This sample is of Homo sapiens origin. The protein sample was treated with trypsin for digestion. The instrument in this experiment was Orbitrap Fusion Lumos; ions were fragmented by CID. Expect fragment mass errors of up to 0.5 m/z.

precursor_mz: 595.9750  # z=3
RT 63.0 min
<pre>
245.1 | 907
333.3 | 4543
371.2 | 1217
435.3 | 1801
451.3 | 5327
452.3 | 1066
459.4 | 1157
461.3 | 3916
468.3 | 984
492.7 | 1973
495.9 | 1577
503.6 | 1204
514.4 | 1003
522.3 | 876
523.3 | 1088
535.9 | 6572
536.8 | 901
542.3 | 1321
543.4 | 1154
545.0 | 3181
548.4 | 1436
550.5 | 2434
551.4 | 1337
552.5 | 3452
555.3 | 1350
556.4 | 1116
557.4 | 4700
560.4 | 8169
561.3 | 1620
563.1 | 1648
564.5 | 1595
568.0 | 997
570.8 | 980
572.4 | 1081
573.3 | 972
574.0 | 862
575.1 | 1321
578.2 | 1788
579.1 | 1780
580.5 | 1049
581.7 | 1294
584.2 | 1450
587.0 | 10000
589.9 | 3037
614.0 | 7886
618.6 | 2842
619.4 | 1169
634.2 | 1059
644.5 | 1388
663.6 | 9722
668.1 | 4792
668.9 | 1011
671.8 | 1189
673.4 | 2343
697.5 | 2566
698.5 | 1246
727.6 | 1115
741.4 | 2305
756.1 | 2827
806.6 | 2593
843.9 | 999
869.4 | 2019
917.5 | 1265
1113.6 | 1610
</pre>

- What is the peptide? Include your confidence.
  {"[+304.2071]-YSWQDEIVQGTR": "99%"}

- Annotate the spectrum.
  333.3 is y3; 461.3 is y4; 560.4 is y5; 673.4 is y6; 917.5 is y8; 459.4 is y8^2+; 523.3 is y9^2+; 468.3 is b1; 555.3 is b2; 741.4 is b3; 869.4 is b4; 1113.6 is b6; 557.4 is b6^2+; 614.0 is b7^2+; 663.6 is b8^2+; 727.6 is b9^2+; 756.1 is b10^2+; 806.6 is b11^2+; 548.4 is b6-H2O^2+; 589.9 is prec-H2O^3+; 561.3 is y5 isotope

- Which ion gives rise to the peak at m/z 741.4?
  m/z 741.4 = b3; the first 3 residues (YSW), charge 1+.